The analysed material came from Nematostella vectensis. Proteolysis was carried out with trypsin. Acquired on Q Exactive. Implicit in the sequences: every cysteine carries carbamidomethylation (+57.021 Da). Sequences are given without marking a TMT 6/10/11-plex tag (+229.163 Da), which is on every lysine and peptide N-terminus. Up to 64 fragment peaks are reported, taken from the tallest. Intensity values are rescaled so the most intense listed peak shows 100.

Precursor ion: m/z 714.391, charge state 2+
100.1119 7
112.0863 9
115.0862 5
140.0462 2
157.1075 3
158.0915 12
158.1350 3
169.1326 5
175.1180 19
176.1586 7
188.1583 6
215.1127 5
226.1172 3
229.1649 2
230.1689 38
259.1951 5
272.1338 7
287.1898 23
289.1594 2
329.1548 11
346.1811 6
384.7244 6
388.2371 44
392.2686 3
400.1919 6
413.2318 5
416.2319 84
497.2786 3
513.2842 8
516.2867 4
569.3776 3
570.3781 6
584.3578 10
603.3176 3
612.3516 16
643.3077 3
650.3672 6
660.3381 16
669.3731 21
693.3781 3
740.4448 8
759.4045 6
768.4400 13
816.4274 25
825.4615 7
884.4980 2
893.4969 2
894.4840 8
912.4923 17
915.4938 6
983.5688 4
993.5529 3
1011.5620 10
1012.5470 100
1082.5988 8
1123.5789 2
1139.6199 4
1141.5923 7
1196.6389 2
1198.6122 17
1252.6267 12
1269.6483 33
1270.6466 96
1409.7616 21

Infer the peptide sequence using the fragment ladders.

The 2+ precursor at m/z 714.391 corresponds to a neutral mass of 1426.767 Da.

The y ladder begins at 19.018 (water plus a proton) and is read from the C-terminus:
y1 175.1180: +156.1002 = R
y 289.1594: +114.0414 = possibly N, or G + G
y 346.1811: +57.0217 = G
y 516.2867: +170.1056 = a mass that would fit A + V, or G + L/I
y 603.3176: +87.0309 = S
y 660.3381: +57.0205 = G
y 759.4045: +99.0664 = V
y 816.4274: +57.0229 = G
y 915.4938: +99.0664 = V
y 1012.5470: +97.0532 = P
y 1141.5923: +129.0453 = E
Intact peptide (MH+) less the final y ion: 286.18 = G with the terminal +229.16

Stepping through the b ions from the N-terminus, beginning from a proton (1.007):
b1 287.1898: +286.1825 = G with the terminal +229.16
b2 416.2319: +129.0421 = E
b3 513.2842: +97.0523 = P
b4 612.3516: +99.0674 = V
b5 669.3731: +57.0215 = G
b6 768.4400: +99.0669 = V
b7 825.4615: +57.0215 = G
b8 912.4923: +87.0308 = S
b9 1011.5620: +99.0697 = V
b10 1082.5988: +71.0368 = A
b11 1139.6199: +57.0211 = G
b12 1196.6389: +57.0190 = G
From the last b ion to the whole peptide (MH+ - H2O): 213.13 = a mass that would fit G + R, or N + V

From b 1196.6389, y 175.1180 and the neutral mass: 57.03 = G

The matching sequence is GEPVGVGSVAGGGR, which has a calculated mass of 1426.773 Da.

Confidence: confident
Fragment annotation: 1012.55 y12, 416.23 b2, 388.24 a2, 230.17 tag ion, 816.43 y10, 287.19 b1, 669.37 b5, 175.12 y1, 912.49 b8, 660.34 y8, 612.35 b4, 768.44 b6, 158.09 y1-NH3, 329.15 y4-NH3, 584.36 a4, 1011.56 b9, 112.09 immonium R-NH3, 513.28 b3, 1082.60 b10, 740.44 a6, 894.48 b8-H2O, 1141.59 y13, 272.13 y3-NH3, 825.46 b7, 400.19 y5-NH3, 346.18 y4, 915.49 y11, 759.40 y9, 215.11 y2-NH3, 259.20 a1, 516.29 y6, 983.57 a9, 1139.62 b11, 603.32 y7, 993.55 b9-H2O, 157.11 y1-H2O, 643.31 y8-NH3, 1196.64 b12, 1123.58 y13-H2O, 884.50 a8, 289.16 y3